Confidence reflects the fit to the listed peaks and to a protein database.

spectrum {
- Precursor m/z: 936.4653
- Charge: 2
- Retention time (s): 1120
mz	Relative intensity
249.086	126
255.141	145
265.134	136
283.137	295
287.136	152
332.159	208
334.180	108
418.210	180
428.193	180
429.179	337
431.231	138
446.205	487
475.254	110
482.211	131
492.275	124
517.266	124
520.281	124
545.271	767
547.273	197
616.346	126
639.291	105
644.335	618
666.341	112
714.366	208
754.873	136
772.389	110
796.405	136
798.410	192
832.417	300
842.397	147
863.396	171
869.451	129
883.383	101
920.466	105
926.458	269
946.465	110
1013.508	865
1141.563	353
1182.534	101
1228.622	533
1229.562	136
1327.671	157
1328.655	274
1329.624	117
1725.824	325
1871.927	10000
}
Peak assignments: 798.41: y8, 869.45: y9, 926.46: y10, 1013.51: y11, 1141.56: y13, 1327.67: y15, 283.14: b3, 446.21: b4, 545.27: b5, 644.34: b6, 946.47: b10, 1725.82: b19, 265.13: b3-H2O, 428.19: b4-H2O, 429.18: b4-NH3, 842.40: b9-NH3, 754.87: b17-NH3^2+, 255.14: a3, 418.21: a4, 616.35: a6, 1871.93: p, 287.14: ASGA internal, 332.16: PAY internal, 334.18: AYV internal, 431.23: PAYV internal
Best hit: NPAYVVSGASGAHAATAAEK
Certainty: confident, 99%
Precursor mass error: -0.7 ppm
Explained intensity: 83%
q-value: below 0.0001
Source protein: 3-oxoacyl-[acyl-carrier-protein] synthase 1 (BruAb1_0866, Q57DQ2)
Protein positions: 296-315
Observed mass: 1870.916 Da
Residues whose order the peaks leave open: N1-A3, G8-A9, H13-E19

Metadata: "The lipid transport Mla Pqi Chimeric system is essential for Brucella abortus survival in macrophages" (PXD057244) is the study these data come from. The sample comes from Brucella abortus. Experimental condition: material: cell lysate; extract: Strep-tag affinity pull-down of MpcA (MagStrep XT beads). The enzyme used for digestion was trypsin. The mass spectrometer used for acquisition was timsTOF Pro.